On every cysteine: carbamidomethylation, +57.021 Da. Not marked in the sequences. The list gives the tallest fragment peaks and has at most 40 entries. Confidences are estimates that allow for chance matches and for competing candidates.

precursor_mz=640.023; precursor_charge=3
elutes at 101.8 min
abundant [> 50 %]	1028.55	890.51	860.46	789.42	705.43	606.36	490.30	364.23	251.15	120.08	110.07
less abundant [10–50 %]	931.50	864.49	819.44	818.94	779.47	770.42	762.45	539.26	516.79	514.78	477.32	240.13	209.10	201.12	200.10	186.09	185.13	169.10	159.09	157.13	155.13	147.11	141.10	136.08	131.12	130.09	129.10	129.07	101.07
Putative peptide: LHIIEVGQPAAGNQPFVK
Est. probability: 0.99
Intensity explained: 77%
Cleavages seen: 12 of 17
Protein: Clathrin heavy chain 2 (CLTCL1, P53675)
Position in protein: 228-245
Protein's organism: Homo sapiens
Residues the ladder does not order: L1-H2, G12-Q14, P15-V17
Identified fragments: 110.07 [H immonium] | 606.36 [b5] | 251.15 [b2] | 860.46 [y8] | 364.23 [b3] | 120.08 [F immonium] | 705.43 [b6] | 1028.55 [y10] | 789.42 [y7] | 890.51 [b8] | 490.30 [y4] | 141.10 [internal-PA-CO] | 514.78 [y10++] | 169.10 [internal-PA] | 101.07 [Q immonium] | 147.11 [y1] | 931.50 [y9] | 186.09 [internal-GQ] | 762.45 [b7] | 129.07 [internal-AG] | 129.10 [y1-H2O] | 477.32 [b4] | 539.26 [internal-PAAGNQ] | 130.09 [y1-NH3] | 200.10 [internal-AAG] | 240.13 [internal-PAA]

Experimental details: This sample is of Homo sapiens origin. Recorded for this sample: material: cultured cells; method: SILAC triplex (light, medium, heavy), Q Exactive HCD DDA; mixed cell types: embryonic stem cells, embryonic stem cell-derived MSC, bone marrow-derived MSC; extract: nuclear protein fraction; fraction: 8. Proteolysis was carried out with trypsin. Dissociation method: HCD.